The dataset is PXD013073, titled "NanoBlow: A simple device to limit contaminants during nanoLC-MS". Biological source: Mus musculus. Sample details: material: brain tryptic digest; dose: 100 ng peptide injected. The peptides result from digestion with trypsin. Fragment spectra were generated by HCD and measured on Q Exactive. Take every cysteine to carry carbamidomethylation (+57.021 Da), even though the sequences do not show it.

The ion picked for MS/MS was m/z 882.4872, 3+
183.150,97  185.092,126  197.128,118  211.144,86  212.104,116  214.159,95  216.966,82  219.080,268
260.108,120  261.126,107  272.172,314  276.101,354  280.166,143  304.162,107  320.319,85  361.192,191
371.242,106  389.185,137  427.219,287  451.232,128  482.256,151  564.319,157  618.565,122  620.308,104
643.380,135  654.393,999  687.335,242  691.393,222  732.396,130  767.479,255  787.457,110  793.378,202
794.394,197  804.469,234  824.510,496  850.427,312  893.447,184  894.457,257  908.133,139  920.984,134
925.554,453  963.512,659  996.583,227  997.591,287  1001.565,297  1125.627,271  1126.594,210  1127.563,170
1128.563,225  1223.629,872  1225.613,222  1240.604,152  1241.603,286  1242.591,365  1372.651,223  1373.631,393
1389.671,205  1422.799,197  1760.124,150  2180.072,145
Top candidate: VPEPSPATALPYPSLEATGLPSVVPR (very likely)
Modifications: none
Molecular formula: C121H193N29O37
Monoisotopic mass: 2644.4112 Da
Intensity explained: 38%
Cleavages seen: 11 of 25
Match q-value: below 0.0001
Observed mass: 2644.440 Da
Stretches of unproven order: V1-P2, E3-A9, P11-Y12, P13-L15, T18-G19, P21-V23, P25-R26
Fragment annotation:
197.128: b2
272.172: y2
371.242: y3
427.219: int(PSLE)
654.393: y6
687.335: int(PYPSLE)
767.479: y7
850.427: b9
925.554: y9
963.512: b10
996.583: y10
1125.627: y11
1223.629: b12
1422.799: y14